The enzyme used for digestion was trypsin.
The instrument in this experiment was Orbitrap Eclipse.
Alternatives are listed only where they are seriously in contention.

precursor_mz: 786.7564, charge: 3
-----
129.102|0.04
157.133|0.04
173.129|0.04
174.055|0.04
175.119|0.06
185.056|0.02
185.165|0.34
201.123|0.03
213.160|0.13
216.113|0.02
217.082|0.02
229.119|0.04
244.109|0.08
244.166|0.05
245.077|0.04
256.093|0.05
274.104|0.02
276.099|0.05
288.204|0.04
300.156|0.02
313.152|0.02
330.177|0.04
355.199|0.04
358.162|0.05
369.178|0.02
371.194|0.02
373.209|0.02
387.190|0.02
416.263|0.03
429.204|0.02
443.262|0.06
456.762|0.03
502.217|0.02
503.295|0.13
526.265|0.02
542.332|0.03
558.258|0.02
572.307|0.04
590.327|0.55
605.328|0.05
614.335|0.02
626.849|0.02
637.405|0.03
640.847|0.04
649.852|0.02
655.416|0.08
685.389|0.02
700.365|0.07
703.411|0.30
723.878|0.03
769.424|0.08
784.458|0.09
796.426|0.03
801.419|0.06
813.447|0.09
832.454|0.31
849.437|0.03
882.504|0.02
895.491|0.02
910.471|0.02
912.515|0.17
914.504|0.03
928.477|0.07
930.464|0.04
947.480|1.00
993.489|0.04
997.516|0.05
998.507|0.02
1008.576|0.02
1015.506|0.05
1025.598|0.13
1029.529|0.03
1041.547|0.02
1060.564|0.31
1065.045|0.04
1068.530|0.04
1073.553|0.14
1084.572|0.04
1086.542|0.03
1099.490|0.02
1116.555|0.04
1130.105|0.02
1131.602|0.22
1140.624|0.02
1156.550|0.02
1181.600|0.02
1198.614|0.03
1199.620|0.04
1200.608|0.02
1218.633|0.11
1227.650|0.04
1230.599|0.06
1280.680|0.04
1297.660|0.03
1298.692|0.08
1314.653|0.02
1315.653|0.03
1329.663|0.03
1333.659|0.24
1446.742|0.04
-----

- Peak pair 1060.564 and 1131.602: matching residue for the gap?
  The residue mass of alanine (A) is 71.037, which matches the gap of 71.038.

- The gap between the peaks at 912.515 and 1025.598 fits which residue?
  Delta = 113.083; match: leucine or isoleucine (L/I) (residue mass 113.084).

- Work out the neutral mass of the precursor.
  2357.247 Da [(m/z − 1.00728) × 3].

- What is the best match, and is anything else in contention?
  VLSNKIEQLN[Deamidated]SAIDEISSQLR (high)

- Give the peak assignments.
  175.12	y1+
288.20	y2+
416.26	y3+
503.30	y4+
590.33	y5+
703.41	y6+
832.45	y7+
947.48	y8+
1060.56	y9+
1131.60	y10+
1218.63	y11+
1333.66	y12+
1446.74	y13+
723.88	y13++
1073.55	y19++
1130.11	y20++
213.16	b2+
542.33	b5+
655.42	b6+
784.46	b7+
912.52	b8+
456.76	b8++
1025.60	b9+
1140.62	b10+
1227.65	b11+
614.34	b11++
1298.69	b12+
649.85	b12++
1315.65	y12-H2O+
1065.05	y19-NH3++
637.41	b6-H2O+
895.49	b8-NH3+
1008.58	b9-NH3+
605.33	b11-H2O++
1280.68	b12-H2O+
640.85	b12-H2O++
185.17	a2+
173.13	int LS-CO
201.12	int LS
217.08	int DE-CO
229.12	int LN[Deamidated]
245.08	int DE
256.09	int N[Deamidated]SA-H2O
274.10	int N[Deamidated]SA
300.16	int AID
330.18	int SNK
358.16	int IDE
371.19	int IEQ
387.19	int LN[Deamidated]SA
443.26	int LSNK

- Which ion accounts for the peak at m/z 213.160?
  m/z 213.160 represents b2+, namely the first 2 residues (VL), charge 1+.

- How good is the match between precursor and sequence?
  Theory gives m/z 786.7552; the error is then +1.5 ppm.

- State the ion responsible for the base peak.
  The m/z 947.480 peak is y8+, meaning the last 8 residues (DEISSQLR), charge 1+.

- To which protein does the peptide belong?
  glyceraldehyde-3-phosphate dehydrogenase (NADP(+)) (phosphorylating) (KIW84_050286, A0A9D4WKT7, Pisum sativum), residues 125 to 145; it is shared, with other genes numbering 1.